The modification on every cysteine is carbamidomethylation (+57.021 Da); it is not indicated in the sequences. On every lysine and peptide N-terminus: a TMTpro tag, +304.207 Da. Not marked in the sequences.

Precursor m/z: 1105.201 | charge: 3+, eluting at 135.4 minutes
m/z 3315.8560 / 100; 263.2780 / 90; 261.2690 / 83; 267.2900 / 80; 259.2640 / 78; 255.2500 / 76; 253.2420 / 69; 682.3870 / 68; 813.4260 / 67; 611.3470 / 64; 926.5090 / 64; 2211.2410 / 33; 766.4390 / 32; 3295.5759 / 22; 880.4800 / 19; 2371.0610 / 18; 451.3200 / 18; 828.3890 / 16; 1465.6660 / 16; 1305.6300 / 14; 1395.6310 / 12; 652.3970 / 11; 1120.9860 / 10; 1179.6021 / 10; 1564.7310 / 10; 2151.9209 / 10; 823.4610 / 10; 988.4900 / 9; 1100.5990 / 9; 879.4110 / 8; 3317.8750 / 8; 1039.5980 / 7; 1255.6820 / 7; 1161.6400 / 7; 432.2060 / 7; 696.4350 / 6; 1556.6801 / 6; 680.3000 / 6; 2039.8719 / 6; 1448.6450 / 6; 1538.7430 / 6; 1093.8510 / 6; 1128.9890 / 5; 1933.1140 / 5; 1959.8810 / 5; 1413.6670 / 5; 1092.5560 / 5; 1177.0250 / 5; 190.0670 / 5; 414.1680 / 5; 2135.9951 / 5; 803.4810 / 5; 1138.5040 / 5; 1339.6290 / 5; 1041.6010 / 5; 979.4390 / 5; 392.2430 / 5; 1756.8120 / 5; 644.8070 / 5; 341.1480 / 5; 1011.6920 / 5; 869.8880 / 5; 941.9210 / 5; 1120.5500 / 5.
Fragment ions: 451.3200 (y1 +K) | 611.3470 (y2 +C) | 682.3870 (y3 +A) | 813.4260 (y4 +M) | 926.5090 (y5 +L) | 1039.5980 (y6 +I) | 1255.6820 (y8 +ES) | 392.2430 (b1 +S) | 652.3970 (b3 +LF) | 766.4390 (b4 +N) | 823.4610 (b5 +G) | 880.4800 (b6 +G) | 1092.5560 (b8 +PD) | 1179.6021 (b9 +S) | 1339.6290 (b10 +C) | 1556.6801 (b12 +GC) | 1756.8120 (b14 +VT) | 2371.0610 (b21-NH3)
ID: SLFNGGPDSCGCVTSGGTESILMACK - 99%
PTMs: only the fixed ones
Chemical formula: C125[13C]14H227N33[15N]4O47S4
Theoretical neutral mass: 3312.5744 Da
Cleavages seen: 17 of 25
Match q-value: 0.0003
Source protein: Sphingosine-1-phosphate lyase 1 (Sgpl1, A0A9J7F126)
Protein's organism: Cricetulus griseus
Precursor neutral mass: 3312.581 Da
Termini: one end was not made by the enzyme
Residues whose order the peaks leave open: L2-F3, P7-D8, G11-C12, V13-T14, S15-T18, E19-S20

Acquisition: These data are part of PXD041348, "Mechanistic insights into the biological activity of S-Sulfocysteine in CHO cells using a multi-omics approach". Organism: Cricetulus griseus. Recorded for this sample: run type: fraction series; strain: CHO-K1 GS; material: cells; extract: tryptic peptides, high pH reversed-phase fraction; fraction: fraction 3. The protease used was trypsin. Source instrument: timsTOF Pro.